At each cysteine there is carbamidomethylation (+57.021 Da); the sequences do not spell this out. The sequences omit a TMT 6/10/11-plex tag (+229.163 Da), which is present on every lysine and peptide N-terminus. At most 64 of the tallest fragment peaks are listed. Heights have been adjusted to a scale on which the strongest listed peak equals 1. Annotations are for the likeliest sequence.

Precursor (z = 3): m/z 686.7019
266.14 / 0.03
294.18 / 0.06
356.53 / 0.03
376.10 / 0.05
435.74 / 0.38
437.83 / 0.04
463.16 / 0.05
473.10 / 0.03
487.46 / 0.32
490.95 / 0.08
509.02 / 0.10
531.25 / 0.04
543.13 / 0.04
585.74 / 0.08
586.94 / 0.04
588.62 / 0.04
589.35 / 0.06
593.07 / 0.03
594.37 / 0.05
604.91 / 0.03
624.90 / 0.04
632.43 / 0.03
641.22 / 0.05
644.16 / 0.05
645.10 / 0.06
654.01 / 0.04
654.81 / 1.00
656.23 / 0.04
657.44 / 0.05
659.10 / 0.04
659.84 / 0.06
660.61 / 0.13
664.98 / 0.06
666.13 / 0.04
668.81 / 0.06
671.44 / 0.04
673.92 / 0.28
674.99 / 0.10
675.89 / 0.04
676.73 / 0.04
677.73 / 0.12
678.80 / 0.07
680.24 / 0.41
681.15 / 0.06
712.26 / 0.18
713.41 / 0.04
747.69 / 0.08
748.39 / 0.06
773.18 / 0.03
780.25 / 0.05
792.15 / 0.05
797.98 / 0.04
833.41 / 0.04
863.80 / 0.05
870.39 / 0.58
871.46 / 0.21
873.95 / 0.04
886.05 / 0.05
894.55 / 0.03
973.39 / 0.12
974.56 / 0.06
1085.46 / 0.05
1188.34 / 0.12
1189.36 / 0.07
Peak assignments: 870.39 (y8) | 435.74 (y8(2+)) | 1085.46 (y10 +SQ) | 680.24 (b4) | 973.39 (b7 +PPV) | 487.46 (b7(2+)) | 1188.34 (b9 +SQ) | 886.05 (b15(2+)) | 681.15 (b4 13C) | 871.46 (y8 13C) | 974.56 (b7 13C) | 1189.36 (b9 13C)
Ranked matches:
1. AM[Oxidation]TMPPVSQPEGSIVLR 0.55
2. AMTM[Oxidation]PPVSQPEGSIVLR 0.45
The fragments leave the site open.
Protein: Spectrin beta chain (Sptbn2, Q68FG2)
Organism: Mus musculus

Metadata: Species listed for the study: Homo sapiens and Mus musculus. Experimental condition: material: hippocampus; tmt channels: Ubqln2 knockout and wild type littermates mixed; method: TMT10-plex SPS-MS3, Orbitrap Fusion; fraction: 9. Digestion was done with trypsin. How were the ions fragmented? By CID. Low-resolution MS/MS; allow 0.5 m/z on fragment masses.